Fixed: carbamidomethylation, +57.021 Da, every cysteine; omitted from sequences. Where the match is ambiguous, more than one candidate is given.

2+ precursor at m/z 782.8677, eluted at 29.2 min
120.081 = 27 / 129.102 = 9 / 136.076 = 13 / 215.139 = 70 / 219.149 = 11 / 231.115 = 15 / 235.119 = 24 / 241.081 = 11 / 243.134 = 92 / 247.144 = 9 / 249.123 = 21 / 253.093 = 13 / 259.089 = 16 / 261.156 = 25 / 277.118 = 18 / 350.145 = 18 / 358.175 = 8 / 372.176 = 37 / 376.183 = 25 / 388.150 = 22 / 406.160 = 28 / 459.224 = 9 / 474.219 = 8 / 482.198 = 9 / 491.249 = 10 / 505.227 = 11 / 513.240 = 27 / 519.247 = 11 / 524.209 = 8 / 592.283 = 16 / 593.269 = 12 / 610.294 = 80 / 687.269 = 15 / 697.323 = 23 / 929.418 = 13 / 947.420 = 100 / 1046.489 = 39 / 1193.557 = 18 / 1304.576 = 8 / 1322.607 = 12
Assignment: IEQ[+0.9840]FVYSSPHDNK
Probability correct: 99%
Modifications: deamidation on Q3
Matched intensity: 91%
Organism: Homo sapiens
Observed mass: 1563.721 Da
Order not shown by the fragments: I1-E2, Y6-S7, N12-K13
Peak assignments:
  120.081 Imm-F
  129.102 y1-18
  136.076 Imm-Y
  215.139 a2
  219.149 int(FV-28)
  235.119 int(PH)
  243.134 b2
  247.144 int(FV)
  249.123 int(Q[+0.9840]F-28)
  253.093 int(HD)
  261.156 y2
  277.118 int(Q[+0.9840]F)
  350.145 int(PHD)
  358.175 y3-18
  372.176 b3
  376.183 y3
  388.150 int(EQ[+0.9840]F-18)
  406.160 int(EQ[+0.9840]F)
  474.219 y8^2
  491.249 a4
  505.227 int(EQ[+0.9840]FV)
  513.240 y4
  519.247 b4
  592.283 y5-18
  593.269 y5-17
  610.294 y5
  697.323 y6
  929.418 y8-18
  947.420 y8
  1046.489 y9
  1193.557 y10
  1304.576 b11
  1322.607 y11

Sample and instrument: Sampled organism(s): Homo sapiens. The protease used was trypsin. Precursors were fragmented using HCD.